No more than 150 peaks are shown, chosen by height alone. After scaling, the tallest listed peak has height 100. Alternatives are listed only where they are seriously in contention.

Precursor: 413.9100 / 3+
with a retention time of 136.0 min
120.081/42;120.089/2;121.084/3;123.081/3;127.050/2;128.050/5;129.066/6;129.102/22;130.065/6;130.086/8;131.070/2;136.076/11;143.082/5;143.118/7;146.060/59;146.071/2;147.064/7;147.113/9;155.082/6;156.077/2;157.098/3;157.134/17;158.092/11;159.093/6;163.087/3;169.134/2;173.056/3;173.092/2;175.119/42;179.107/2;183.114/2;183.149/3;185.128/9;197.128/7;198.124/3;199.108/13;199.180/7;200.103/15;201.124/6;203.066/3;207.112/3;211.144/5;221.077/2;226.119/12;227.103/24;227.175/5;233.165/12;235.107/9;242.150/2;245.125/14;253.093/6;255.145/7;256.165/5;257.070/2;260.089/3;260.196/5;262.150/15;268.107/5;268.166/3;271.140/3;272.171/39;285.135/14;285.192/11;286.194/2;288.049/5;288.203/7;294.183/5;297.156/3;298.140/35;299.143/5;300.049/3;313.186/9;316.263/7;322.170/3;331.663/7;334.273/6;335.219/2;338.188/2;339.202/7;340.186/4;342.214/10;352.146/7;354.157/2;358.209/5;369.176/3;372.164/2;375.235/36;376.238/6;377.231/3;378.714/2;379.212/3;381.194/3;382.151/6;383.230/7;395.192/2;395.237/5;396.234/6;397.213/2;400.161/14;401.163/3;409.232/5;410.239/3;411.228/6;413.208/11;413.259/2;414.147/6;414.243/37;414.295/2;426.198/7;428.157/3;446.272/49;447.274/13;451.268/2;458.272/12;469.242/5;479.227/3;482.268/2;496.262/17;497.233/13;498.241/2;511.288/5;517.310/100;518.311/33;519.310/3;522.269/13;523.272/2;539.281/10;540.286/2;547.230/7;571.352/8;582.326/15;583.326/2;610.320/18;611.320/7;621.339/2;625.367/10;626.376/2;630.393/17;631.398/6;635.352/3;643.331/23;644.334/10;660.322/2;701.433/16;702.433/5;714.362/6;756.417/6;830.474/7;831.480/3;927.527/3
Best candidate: AGALPEAIAALSR
Reliability: fairly high
Elemental formula: C54H94N16O17
Mass error: +8.0 ppm
Share of listed intensity explained: 41%
From protein: Tubulin epsilon and delta complex protein 1 (TEDC1, Q86SX3)
Residues: 16-28
Species: Homo sapiens
Ion assignments: 517.310 y5+; 446.272 y4+; 175.119 y1+; 375.235 y3+; 298.140 PEA internal; 518.311 y5+ M+1; 610.320 b7+; 630.393 y6+; 701.433 y7+; 582.326 a7+; 200.103 b3+; 262.150 y2+; 245.125 y2-NH3+; 447.274 y4+ M+1; 285.192 a4+; 158.092 y1-NH3+; 539.281 b6+; 342.214 y7-H2O++; 313.186 b4+; 830.474 y8+; 339.202 GALP internal; 611.320 b7+ M+1; 631.398 y6+ M+1; 376.238 y3+ M+1; 129.066 b2+; 256.165 AIA internal; 299.143 PEA internal M+1; 511.288 a6+; 702.433 y7+ M+1; 358.209 y3-NH3+; 340.186 LPE internal; 927.527 y9+; 519.310 y5+ M+2; 831.480 y8+ M+1; 583.326 a7+ M+1; 540.286 b6+ M+1; 286.194 a4+ M+1; 242.150 GAL internal

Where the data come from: The sample was obtained from Homo sapiens. Sample conditions: run type: fraction series; strain: HEK293; material: cells; dose: 250 µg peptide; fraction: 05. Proteins were proteolysed with trypsin. Dissociation method: HCD.